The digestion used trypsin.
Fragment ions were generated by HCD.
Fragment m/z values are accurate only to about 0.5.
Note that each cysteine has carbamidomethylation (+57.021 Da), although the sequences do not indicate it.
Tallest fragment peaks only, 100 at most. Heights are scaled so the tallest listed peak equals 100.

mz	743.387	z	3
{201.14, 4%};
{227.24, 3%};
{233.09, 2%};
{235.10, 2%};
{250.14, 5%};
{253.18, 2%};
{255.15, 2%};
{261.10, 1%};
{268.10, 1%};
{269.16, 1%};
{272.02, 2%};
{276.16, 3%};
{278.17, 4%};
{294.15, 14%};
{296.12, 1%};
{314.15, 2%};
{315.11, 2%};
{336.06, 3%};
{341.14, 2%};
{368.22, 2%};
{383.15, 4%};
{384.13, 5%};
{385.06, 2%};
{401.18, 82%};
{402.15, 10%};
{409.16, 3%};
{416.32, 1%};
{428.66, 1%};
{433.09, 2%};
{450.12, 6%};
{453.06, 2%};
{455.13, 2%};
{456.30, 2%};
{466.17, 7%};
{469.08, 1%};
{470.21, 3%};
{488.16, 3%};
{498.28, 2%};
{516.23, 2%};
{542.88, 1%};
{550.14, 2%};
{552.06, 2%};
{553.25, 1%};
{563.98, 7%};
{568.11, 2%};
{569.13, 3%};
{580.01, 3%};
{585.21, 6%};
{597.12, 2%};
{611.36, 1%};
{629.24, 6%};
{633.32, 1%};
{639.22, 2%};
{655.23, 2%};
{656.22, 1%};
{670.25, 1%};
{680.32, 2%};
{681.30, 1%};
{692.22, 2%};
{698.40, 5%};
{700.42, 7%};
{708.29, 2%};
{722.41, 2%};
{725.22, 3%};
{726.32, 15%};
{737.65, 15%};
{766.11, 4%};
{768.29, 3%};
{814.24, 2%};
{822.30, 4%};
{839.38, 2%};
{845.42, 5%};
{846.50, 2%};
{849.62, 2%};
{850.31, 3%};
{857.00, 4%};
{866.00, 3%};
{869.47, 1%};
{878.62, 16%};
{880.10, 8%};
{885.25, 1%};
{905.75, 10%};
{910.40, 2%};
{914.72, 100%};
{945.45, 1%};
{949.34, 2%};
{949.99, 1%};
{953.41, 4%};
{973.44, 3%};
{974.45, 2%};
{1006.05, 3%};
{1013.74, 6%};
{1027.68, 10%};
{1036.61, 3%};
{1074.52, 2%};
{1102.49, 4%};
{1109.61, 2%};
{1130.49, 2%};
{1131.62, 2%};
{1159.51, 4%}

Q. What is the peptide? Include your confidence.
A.
- EAIRDIFQEGVNALRDPER (very strong, 99%)

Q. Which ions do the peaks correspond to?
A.
b3+	314.15
y3-H2O+	383.15
y3-NH3+	384.13
y3+	401.18
y3+ iso1	402.15
b4+	470.21
y4+	516.23
y10++	563.98
b5+	585.21
b6-H2O+	680.32
b6+	698.40
prec-H2O+++	737.65
y14++	822.30
b7+	845.42
b7+ iso1	846.50
b15++	857.00
y15++	880.10
b16-H2O++ or b16-NH3++	905.75
b16++	914.72
y8-NH3+	953.41
b8+	973.44
b8+ iso1	974.45
b18++	1027.68
b9+	1102.49
b10+	1159.51

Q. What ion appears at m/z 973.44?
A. m/z: 973.44 | Ion: b8+ | Description: the first 8 residues (EAIRDIFQ), charge 1+